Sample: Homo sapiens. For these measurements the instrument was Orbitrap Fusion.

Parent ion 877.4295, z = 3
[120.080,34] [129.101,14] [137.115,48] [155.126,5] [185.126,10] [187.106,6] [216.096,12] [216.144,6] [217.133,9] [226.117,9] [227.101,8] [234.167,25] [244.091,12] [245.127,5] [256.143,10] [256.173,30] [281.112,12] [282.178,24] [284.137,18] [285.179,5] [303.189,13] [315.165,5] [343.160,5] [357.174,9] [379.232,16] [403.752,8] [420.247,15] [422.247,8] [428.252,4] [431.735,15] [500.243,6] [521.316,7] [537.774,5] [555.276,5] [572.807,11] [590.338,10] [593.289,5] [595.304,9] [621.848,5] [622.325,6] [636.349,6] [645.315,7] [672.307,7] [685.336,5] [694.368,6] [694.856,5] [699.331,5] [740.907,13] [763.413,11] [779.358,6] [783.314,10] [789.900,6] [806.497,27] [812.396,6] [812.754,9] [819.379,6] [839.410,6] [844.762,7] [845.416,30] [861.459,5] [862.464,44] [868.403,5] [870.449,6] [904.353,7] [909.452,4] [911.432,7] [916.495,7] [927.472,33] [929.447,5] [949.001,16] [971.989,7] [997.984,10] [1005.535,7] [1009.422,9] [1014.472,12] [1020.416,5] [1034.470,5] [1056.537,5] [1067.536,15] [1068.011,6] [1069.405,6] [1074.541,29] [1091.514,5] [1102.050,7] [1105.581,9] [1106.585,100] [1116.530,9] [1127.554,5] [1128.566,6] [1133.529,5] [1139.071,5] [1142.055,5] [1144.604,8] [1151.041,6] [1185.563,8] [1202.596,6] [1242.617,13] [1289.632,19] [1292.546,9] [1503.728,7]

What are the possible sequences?
K(+8.01)LGDVS(+79.97)PTQIDVSQFGSFK(+8.01)EDTK(+8.01) [very high]

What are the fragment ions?
137.115 is y1-H2O, 120.080 is y2-NH3(2+), 927.472 is y8, 256.173 is y2, 1074.541 is y9, 1289.632 is y11, 1014.472 is b9, 572.807 is b11-H3PO4(2+), 590.338 is b6-H3PO4, 357.174 is int. QID, 422.247 is b4, 1144.604 is b11-H3PO4, 1185.563 is y10-NH3, 916.495 is b9-H3PO4, 645.315 is y11(2+), 844.762 is prec-H3PO4(3+), 521.316 is b5, 971.989 is y17(2+), 1503.728 is y13, 1202.596 is y10, 870.449 is y7, 500.243 is y4, 636.349 is y5, 1128.566 is b10 isotope, 1139.071 is b21-H3PO4(2+), 155.126 is y1, 1127.554 is b10, 1142.055 is y21-H3PO4(2+), 868.403 is b8-H2O, 694.856 is y12(2+), 593.289 is y10-NH3(2+), 537.774 is y9(2+), 555.276 is b10-H2O(2+), 315.165 is int. VSQ, 1056.537 is y9-H2O, 909.452 is y8-H2O

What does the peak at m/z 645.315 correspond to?
At m/z 645.315: y11(2+), corresponding to the last 11 residues (SQFGSFKEDTK), charge 2+.

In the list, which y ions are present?
y1, y2, y4, y5, y7, y8, y9, y10, y11, y12, y13 and y17.